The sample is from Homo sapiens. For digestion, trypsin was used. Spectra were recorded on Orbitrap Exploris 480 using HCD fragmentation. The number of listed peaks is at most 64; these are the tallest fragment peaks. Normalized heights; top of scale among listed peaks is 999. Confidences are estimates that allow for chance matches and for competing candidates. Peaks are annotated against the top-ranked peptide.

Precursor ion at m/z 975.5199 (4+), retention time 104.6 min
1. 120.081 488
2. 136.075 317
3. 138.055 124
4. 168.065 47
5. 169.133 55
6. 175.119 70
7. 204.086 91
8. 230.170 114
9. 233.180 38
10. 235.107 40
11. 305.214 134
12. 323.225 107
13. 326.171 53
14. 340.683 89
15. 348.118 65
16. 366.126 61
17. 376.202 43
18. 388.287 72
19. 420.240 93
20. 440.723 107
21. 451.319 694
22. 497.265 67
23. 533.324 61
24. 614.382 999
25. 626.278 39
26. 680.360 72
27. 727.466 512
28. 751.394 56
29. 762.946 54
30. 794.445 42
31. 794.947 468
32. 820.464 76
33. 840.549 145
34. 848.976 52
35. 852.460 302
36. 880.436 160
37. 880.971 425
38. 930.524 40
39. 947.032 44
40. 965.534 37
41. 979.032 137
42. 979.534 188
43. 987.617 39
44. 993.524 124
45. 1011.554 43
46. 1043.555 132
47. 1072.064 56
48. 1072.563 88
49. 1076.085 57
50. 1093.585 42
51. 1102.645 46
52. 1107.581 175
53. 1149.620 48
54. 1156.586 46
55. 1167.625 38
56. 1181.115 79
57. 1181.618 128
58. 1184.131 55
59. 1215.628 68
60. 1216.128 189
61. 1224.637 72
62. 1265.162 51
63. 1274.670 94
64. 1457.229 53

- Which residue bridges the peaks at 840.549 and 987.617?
  The peaks are 147.068 apart, matching phenylalanine (F) with residue mass 147.068.

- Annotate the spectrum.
    451.32 y1
  614.38 y2
  727.47 y3
  840.55 y4
  987.62 y5
  1102.65 y6
  420.24 b1
  533.32 b2
  680.36 b3
  751.39 b4
  880.44 b5
  993.52 b6
  1156.59 b7
  794.95 b8^2
  852.46 b9^2
  880.97 b10^2
  979.03 b12^2
  1043.56 b13^2
  1072.06 b14^2
  1107.58 b15^2
  1181.12 b16^2
  1224.64 b17^2
  1215.63 b17-H2O^2
  1216.13 b17-NH3^2
  1265.16 b18-H2O^2
  965.53 a6
  235.11 int FS
  326.17 int PVE
  348.12 int YSD-H2O
  366.13 int YSD
  120.08 immonium F
  136.08 immonium Y
  305.21 tag ion
  979.53 b12^2 isotope
  1072.56 b14^2 isotope
  1181.62 b16^2 isotope

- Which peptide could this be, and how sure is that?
  [TMTpro]-DIM[Oxidation]AEIYK[TMTpro]N[Deamidated]GPVEGAFSVYSDFLLYK[TMTpro], almost certain, 99%

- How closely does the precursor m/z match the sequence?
  Calculated m/z: 975.5216; error: -1.7 ppm.

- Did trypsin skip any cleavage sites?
  The chain stayed uncut after K8, which makes 1.

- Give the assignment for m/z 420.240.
  The ion observed at m/z 420.240 is b1. It represents the first residue (D), charge 1+.

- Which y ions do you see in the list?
  y1, y2, y3, y4, y5 and y6.